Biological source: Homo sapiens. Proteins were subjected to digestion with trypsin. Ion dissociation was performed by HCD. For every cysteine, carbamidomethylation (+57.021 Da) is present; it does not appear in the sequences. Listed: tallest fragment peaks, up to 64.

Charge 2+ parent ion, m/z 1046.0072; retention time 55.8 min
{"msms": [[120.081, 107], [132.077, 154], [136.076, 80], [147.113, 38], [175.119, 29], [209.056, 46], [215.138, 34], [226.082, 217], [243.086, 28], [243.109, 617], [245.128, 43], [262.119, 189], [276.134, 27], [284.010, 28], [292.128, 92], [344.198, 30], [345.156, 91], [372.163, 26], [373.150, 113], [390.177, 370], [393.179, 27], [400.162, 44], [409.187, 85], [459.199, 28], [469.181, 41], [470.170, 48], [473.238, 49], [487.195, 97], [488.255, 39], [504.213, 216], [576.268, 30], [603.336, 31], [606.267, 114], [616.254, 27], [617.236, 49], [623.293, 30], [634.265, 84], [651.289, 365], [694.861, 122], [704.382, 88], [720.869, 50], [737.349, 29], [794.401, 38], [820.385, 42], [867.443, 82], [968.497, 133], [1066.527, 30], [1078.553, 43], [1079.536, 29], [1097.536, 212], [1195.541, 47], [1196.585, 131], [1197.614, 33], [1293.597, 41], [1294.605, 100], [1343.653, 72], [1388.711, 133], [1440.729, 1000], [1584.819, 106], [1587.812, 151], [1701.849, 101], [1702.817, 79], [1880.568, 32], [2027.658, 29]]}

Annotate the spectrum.
y1 +K (147.11), y5 (603.34), y6 +T (704.38), y7 +Y (867.44), y8 +T (968.50), y9 +E (1097.54), y11 +FV (1343.65), y12 +P (1440.73), y12++ (720.87), y13 +F (1587.81), y13++ (794.40), y14 +N (1701.85), b2 +NQ (243.11), b3 +F (390.18), b4 +N (504.21), b5 +F (651.29), y9-H2O (1079.54), b2-NH3 (226.08), b3-H2O (372.16), b3-NH3 (373.15), b4-NH3 (487.20), b5-NH3 (634.27), a5 (623.29), int. FP (245.13), int. FN (262.12), int. QF (276.13), int. PFV (344.20), int. FNF (409.19), int. PFVE (473.24), int. PFVETY (737.35), immonium F (120.08), immonium Y (136.08)

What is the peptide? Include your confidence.
NQFNFPFVETYTVEEVK
Reliability: 99%

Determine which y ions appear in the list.
y1, y5, y6, y7, y8, y9, y11, y12, y13 and y14.